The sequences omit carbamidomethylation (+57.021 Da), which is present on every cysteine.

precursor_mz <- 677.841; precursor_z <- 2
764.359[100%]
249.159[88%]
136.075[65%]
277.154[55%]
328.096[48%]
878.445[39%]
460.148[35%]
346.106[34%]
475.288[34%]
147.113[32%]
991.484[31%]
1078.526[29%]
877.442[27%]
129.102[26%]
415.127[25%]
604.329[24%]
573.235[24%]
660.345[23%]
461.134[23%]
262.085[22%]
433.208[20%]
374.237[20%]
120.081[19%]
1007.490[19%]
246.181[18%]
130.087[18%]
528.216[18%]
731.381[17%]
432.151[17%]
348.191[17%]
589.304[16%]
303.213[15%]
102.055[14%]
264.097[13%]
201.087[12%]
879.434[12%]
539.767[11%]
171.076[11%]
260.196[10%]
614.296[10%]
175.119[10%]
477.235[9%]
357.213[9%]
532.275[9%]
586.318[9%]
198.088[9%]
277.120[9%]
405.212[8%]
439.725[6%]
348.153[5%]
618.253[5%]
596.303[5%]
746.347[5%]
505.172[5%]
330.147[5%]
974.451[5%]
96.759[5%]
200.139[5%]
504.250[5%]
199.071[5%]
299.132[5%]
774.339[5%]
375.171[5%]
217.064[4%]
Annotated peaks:
147.113 y1 +K
303.213 y2 +R
589.304 y5 +GND
660.345 y6 +A
731.381 y7 +A
878.445 y8 +F
439.725 y8++
1007.490 y9 +E
504.250 y9++
1078.526 y10 +A
539.767 y10++
596.303 y11++ +L
277.154 b2 +YL
348.191 b3 +A
477.235 b4 +E
129.102 y1-H2O
130.087 y1-NH3
249.159 a2
201.087 int AE
277.120 int EF
330.147 int AEF-H2O
348.153 int AEF
102.055 Imm-E
120.081 Imm-F
136.075 Imm-Y
Assignment: YLAEFAAGNDRK
How sure: secure
Next best: none
Modified residues: none
Theoretical neutral mass: 1353.6677 Da
Cleavages seen: 9 of 11
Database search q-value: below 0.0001
Measured neutral mass: 1353.667 Da
Another precursor seems to contribute: ESM(+15.99)NICETNLK, charge 2, m/z 677.80; its peaks: y2 260.196, y3 374.237, y4 475.288, y5 604.329, y6 764.359, y7 877.442, y8 991.484

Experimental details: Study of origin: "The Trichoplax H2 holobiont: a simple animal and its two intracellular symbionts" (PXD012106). The sample was taken from Trichoplax sp. H2. Experimental condition: material: whole animals. Protein cleavage by trypsin. MS2 spectra: HCD, acquired on Q Exactive.